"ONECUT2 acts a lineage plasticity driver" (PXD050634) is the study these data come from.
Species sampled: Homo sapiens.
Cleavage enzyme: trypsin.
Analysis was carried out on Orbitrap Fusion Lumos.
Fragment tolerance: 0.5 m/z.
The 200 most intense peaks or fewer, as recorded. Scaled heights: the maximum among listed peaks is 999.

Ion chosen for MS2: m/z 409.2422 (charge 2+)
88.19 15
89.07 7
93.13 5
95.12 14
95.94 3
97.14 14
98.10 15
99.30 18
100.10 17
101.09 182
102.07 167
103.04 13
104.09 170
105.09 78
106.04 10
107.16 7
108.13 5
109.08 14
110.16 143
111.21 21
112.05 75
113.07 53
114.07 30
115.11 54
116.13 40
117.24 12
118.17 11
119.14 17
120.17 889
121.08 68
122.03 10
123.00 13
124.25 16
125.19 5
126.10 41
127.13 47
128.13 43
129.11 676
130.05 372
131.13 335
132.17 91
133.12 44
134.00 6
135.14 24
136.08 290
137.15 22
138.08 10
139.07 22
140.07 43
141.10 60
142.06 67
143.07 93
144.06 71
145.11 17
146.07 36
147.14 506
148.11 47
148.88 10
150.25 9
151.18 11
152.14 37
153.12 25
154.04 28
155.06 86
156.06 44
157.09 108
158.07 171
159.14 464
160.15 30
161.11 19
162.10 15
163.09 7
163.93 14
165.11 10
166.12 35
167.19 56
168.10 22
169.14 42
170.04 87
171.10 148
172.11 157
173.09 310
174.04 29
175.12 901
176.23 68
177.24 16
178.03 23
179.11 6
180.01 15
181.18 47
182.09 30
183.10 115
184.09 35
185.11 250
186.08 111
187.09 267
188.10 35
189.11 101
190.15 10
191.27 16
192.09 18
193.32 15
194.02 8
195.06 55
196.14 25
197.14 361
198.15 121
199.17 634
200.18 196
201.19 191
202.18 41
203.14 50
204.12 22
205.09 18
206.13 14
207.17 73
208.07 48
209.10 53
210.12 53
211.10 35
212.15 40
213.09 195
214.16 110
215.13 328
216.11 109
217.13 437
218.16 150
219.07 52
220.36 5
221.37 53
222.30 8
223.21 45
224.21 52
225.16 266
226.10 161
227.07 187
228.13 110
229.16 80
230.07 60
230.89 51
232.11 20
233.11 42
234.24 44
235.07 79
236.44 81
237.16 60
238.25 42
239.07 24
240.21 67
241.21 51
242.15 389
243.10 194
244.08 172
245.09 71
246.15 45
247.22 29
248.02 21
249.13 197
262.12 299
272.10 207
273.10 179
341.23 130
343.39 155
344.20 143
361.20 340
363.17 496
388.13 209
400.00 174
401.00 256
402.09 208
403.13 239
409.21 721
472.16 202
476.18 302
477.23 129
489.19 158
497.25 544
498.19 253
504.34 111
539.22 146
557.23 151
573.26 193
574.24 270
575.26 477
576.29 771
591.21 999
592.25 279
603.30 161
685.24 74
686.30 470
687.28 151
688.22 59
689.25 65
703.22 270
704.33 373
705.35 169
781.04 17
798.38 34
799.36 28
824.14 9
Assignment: KLVNTDK
Confidence: 98%
Other candidates: none close
Formula: C35H64N10O12; Theoretical neutral mass: 816.4705 Da; Error: -0.8 ppm; Share of listed intensity explained: 15%; Cleavages seen: 5 of 6; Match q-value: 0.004; From protein: Protein transport protein Sec24D (SEC24D, O94855); Protein positions: 600-606; Organism: Homo sapiens; Neutral mass: 816.470 Da
Interpreted peaks:
| m/z | ion |
|---|---|
| 147.14 | y1 |
| 262.12 | y2 |
| 363.17 | y3 |
| 477.23 | y4 |
| 576.29 | y5 |
| 242.15 | b2 |
| 341.23 | b3 |
| 129.11 | y1-H2O |
| 224.21 | b2-H2O |
| 225.16 | b2-NH3 |
| 101.09 | a1 |